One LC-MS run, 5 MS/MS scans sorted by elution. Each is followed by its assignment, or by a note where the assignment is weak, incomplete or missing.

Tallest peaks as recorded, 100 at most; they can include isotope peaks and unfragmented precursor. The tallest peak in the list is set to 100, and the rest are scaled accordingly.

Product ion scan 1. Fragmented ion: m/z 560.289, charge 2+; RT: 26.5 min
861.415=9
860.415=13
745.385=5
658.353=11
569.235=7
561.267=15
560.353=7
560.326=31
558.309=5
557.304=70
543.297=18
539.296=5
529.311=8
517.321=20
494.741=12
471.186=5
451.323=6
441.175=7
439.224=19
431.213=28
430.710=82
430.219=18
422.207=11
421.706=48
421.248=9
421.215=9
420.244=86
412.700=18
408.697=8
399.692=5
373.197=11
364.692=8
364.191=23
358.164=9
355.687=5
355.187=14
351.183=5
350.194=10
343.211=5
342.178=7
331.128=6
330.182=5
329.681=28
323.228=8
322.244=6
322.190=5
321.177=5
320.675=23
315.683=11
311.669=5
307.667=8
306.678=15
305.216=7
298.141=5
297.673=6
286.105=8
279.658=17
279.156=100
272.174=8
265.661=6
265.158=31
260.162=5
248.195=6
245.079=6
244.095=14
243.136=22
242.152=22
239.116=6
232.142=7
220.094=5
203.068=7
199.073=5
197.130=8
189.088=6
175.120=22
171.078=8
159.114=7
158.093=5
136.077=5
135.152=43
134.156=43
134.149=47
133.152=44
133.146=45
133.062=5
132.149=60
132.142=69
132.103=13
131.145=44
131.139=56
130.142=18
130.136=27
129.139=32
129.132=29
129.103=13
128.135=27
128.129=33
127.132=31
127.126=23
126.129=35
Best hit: (tmtpro)-DHTSDQL (0.70)
Peak assignments:
m/z 126.129: reporter ion
m/z 127.126: reporter ion
m/z 127.132: reporter ion
m/z 128.129: reporter ion
m/z 128.135: reporter ion
m/z 129.132: reporter ion
m/z 129.139: reporter ion
m/z 130.136: reporter ion
m/z 130.142: reporter ion
m/z 131.139: reporter ion
m/z 131.145: reporter ion
m/z 132.142: reporter ion
m/z 132.149: reporter ion
m/z 133.146: reporter ion
m/z 133.152: reporter ion
m/z 134.149: reporter ion
m/z 134.156: reporter ion
m/z 135.152: reporter ion
m/z 242.152: y2-18
m/z 243.136: y2-17
m/z 260.162: y2
m/z 305.216: cleaved tag
m/z 331.128: internal-SDQ
m/z 358.164: y3-17
m/z 364.191: b4-18^2+
m/z 364.692: b4-18^2+ 13C
m/z 373.197: b4^2+
m/z 420.244: b1
m/z 421.248: b1 13C
m/z 421.706: b5-18^2+
m/z 422.207: b5-18^2+ 13C
m/z 430.710: b5^2+
m/z 431.213: b5^2+ 13C
m/z 441.175: internal-HTSD
m/z 494.741: b6^2+
m/z 529.311: a2
m/z 539.296: b2-18
m/z 557.304: b2
m/z 558.309: b2 13C
m/z 658.353: b3
m/z 745.385: b4
m/z 860.415: b5
m/z 861.415: b5 13C

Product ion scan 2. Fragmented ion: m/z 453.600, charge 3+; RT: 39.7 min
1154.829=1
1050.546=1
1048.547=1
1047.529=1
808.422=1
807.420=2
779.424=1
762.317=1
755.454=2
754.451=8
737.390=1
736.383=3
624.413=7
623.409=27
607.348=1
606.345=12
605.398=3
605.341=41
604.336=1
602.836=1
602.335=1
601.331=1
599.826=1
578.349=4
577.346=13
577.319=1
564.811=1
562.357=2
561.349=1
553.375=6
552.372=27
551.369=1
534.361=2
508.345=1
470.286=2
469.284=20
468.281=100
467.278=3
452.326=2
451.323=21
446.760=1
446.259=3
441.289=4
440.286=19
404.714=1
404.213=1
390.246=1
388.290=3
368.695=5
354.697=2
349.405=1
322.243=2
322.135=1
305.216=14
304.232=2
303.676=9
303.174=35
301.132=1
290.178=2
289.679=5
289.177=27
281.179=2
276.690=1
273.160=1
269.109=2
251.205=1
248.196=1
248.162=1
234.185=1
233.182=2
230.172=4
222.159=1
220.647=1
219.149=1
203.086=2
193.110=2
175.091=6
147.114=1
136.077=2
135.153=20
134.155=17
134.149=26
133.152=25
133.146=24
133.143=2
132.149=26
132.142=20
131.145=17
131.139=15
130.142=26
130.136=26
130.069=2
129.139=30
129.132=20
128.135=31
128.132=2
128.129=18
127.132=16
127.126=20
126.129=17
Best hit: (tmtpro)-EASSGATK(tmtpro) (0.50)
Peak assignments:
m/z 126.129: reporter ion
m/z 127.126: reporter ion
m/z 127.132: reporter ion
m/z 128.129: reporter ion
m/z 128.132: reporter ion
m/z 128.135: reporter ion
m/z 129.132: reporter ion
m/z 129.139: reporter ion
m/z 130.136: reporter ion
m/z 130.142: reporter ion
m/z 131.139: reporter ion
m/z 131.145: reporter ion
m/z 132.142: reporter ion
m/z 132.149: reporter ion
m/z 133.143: reporter ion
m/z 133.146: reporter ion
m/z 133.152: reporter ion
m/z 134.149: reporter ion
m/z 134.155: reporter ion
m/z 135.153: reporter ion
m/z 276.690: y2^2+
m/z 305.216: cleaved tag
m/z 451.323: y1
m/z 452.326: y1 13C
m/z 534.361: y2-18
m/z 552.372: y2
m/z 553.375: y2 13C
m/z 605.398: y3-18
m/z 623.409: y3
m/z 624.413: y3 13C
m/z 736.383: b5
m/z 737.390: b5 13C
m/z 779.424: a6
m/z 807.420: b6
m/z 808.422: b6 13C

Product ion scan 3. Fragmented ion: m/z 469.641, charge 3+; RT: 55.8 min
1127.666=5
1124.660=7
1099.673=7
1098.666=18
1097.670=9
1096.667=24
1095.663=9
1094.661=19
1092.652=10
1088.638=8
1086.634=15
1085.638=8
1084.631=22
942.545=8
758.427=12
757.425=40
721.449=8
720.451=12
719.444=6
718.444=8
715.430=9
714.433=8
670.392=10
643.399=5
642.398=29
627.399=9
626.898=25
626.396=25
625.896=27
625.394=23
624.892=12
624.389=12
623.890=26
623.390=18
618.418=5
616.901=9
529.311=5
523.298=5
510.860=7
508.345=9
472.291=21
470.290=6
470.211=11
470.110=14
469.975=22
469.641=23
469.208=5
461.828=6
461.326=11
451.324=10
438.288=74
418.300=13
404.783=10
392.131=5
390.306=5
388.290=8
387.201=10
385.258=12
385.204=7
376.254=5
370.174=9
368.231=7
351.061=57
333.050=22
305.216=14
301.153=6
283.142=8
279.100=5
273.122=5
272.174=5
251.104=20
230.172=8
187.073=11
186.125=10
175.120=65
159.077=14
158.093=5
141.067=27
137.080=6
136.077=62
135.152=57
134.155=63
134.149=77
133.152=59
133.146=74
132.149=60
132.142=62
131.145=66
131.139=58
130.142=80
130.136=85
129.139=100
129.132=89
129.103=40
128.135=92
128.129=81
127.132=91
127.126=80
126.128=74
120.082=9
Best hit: (tmtpro)-K(tmtpro)ALVPDR (0.55)
Peak assignments:
m/z 126.128: reporter ion
m/z 127.126: reporter ion
m/z 127.132: reporter ion
m/z 128.129: reporter ion
m/z 128.135: reporter ion
m/z 129.132: reporter ion
m/z 129.139: reporter ion
m/z 130.136: reporter ion
m/z 130.142: reporter ion
m/z 131.139: reporter ion
m/z 131.145: reporter ion
m/z 132.142: reporter ion
m/z 132.149: reporter ion
m/z 133.146: reporter ion
m/z 133.152: reporter ion
m/z 134.149: reporter ion
m/z 134.155: reporter ion
m/z 135.152: reporter ion
m/z 158.093: y1-17
m/z 175.120: y1
m/z 273.122: y2-17
m/z 305.216: cleaved tag
m/z 370.174: y3-17
m/z 387.201: y3
m/z 404.783: b2^2+
m/z 461.326: b3^2+
m/z 461.828: b3^2+ 13C
m/z 469.641: precursor^3+
m/z 469.975: precursor^3+ 13C
m/z 510.860: b4^2+
m/z 616.901: b6^2+
m/z 670.392: y6

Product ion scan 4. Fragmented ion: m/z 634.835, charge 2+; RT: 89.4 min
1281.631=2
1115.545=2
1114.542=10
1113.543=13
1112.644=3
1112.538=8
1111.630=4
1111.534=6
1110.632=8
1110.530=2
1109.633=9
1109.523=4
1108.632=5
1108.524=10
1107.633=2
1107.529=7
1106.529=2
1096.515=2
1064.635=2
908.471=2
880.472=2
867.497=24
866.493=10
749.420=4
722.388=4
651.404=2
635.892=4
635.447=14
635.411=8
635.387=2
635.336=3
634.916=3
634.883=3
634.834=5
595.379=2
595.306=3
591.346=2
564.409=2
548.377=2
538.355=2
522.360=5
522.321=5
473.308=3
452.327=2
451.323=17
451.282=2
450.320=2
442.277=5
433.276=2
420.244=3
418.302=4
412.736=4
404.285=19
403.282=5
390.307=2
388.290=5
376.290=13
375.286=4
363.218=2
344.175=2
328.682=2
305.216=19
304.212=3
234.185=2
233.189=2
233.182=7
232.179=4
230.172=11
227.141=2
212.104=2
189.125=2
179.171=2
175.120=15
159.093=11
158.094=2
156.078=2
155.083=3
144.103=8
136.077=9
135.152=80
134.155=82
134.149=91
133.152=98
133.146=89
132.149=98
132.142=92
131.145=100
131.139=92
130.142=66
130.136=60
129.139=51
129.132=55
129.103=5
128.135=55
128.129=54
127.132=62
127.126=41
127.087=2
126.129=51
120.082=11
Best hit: (tmtpro)-QTGMWWR (0.60)
Peak assignments:
m/z 126.129: reporter ion
m/z 127.126: reporter ion
m/z 127.132: reporter ion
m/z 128.129: reporter ion
m/z 128.135: reporter ion
m/z 129.132: reporter ion
m/z 129.139: reporter ion
m/z 130.136: reporter ion
m/z 130.142: reporter ion
m/z 131.139: reporter ion
m/z 131.145: reporter ion
m/z 132.142: reporter ion
m/z 132.149: reporter ion
m/z 133.146: reporter ion
m/z 133.152: reporter ion
m/z 134.149: reporter ion
m/z 134.155: reporter ion
m/z 135.152: reporter ion
m/z 158.094: y1-17
m/z 159.093: immonium W
m/z 175.120: y1
m/z 305.216: cleaved tag
m/z 344.175: y2-17
m/z 433.276: b1
m/z 591.346: b3
m/z 634.834: precursor^2+
m/z 635.336: precursor^2+ 13C
m/z 722.388: b4
m/z 880.472: a5
m/z 908.471: b5

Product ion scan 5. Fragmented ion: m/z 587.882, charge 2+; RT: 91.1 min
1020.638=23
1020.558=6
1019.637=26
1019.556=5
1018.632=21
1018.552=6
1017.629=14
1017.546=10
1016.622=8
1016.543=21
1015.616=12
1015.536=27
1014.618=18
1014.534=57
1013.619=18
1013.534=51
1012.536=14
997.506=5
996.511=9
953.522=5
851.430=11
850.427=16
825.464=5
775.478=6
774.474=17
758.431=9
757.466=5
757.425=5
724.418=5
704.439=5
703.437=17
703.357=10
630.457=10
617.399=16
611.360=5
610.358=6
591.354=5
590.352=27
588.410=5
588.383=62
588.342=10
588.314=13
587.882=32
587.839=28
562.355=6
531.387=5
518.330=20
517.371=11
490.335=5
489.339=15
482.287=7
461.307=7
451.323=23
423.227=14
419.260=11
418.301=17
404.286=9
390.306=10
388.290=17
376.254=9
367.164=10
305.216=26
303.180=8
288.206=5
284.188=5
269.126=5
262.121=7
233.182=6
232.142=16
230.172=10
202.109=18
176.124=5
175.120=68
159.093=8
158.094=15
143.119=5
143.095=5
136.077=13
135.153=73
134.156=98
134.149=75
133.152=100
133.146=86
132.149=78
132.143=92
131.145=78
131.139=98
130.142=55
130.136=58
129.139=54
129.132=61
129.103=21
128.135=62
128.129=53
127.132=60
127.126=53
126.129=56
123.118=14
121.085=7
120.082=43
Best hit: (tmtpro)-IVLLAEGR (0.85)
Taxon: Mus musculus
Peak assignments:
m/z 126.129: reporter ion
m/z 127.126: reporter ion
m/z 127.132: reporter ion
m/z 128.129: reporter ion
m/z 128.135: reporter ion
m/z 129.132: reporter ion
m/z 129.139: reporter ion
m/z 130.136: reporter ion
m/z 130.142: reporter ion
m/z 131.139: reporter ion
m/z 131.145: reporter ion
m/z 132.143: reporter ion
m/z 132.149: reporter ion
m/z 133.146: reporter ion
m/z 133.152: reporter ion
m/z 134.149: reporter ion
m/z 134.156: reporter ion
m/z 135.153: reporter ion
m/z 158.094: y1-17
m/z 175.120: y1
m/z 176.124: y1 13C
m/z 232.142: y2
m/z 305.216: cleaved tag
m/z 390.306: a1
m/z 418.301: b1
m/z 517.371: b2
m/z 587.882: precursor^2+
m/z 630.457: b3
m/z 757.466: y7

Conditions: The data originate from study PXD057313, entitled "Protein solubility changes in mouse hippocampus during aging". Species sampled: Mus musculus. Recorded for this sample: run type: fraction series; material: hippocampus; fraction: 7. Digestion of the proteins employed trypsin. Peptides were fragmented with HCD and the spectra were recorded on Orbitrap Exploris 480.